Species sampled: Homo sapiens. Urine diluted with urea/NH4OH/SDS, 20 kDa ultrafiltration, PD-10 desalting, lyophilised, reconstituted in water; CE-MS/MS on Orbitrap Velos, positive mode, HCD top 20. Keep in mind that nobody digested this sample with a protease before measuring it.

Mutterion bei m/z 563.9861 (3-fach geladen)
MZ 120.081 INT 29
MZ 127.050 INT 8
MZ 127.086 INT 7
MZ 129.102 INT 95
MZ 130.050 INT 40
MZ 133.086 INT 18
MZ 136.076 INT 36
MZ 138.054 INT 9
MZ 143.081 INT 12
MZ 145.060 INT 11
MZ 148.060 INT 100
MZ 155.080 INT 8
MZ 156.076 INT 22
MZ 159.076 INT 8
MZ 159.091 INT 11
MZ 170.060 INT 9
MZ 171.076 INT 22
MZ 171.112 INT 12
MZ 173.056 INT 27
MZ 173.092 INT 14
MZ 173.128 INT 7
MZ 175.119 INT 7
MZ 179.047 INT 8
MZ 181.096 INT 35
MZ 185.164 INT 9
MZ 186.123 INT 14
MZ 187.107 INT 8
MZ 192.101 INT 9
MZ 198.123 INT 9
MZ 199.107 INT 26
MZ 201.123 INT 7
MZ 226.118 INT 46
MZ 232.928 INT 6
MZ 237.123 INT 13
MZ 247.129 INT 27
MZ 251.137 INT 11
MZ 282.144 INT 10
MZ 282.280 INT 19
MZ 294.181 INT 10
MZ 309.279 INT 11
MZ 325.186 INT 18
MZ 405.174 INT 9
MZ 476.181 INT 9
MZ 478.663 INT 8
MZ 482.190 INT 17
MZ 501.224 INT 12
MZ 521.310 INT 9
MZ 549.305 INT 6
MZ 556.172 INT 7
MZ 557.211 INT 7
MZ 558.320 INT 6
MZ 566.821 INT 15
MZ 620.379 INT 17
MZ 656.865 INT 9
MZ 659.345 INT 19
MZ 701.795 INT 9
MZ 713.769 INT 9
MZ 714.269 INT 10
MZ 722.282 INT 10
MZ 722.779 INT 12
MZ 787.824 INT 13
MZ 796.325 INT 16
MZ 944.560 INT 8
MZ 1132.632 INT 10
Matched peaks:
- y1-18, 130.050
- imm. Y, 136.076
- y1, 148.060
- a2, 237.123
- y2, 247.129
- internal VPQ, 325.186
- b4, 521.310
- y5, 558.320
- b10(2+), 566.821
- b5, 620.379
- b12-18(2+), 656.865
- b8, 944.560
- b10, 1132.632
Candidate: YTKKVPQVSTPTLVE
Match probability: 90%
Modifications: none
Molecular formula: C77H128N18O24
Calculated mass: 1688.9349 Da
Precursor error: +0.9 ppm
Bond coverage: 6 of 14
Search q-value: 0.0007
From protein: Albumin (ALB, P02768)
Species: Homo sapiens
Observed mass: 1688.936 Da
Residues whose order the peaks leave open: Y1-K4, P6-V8, S9-T10, P11-L13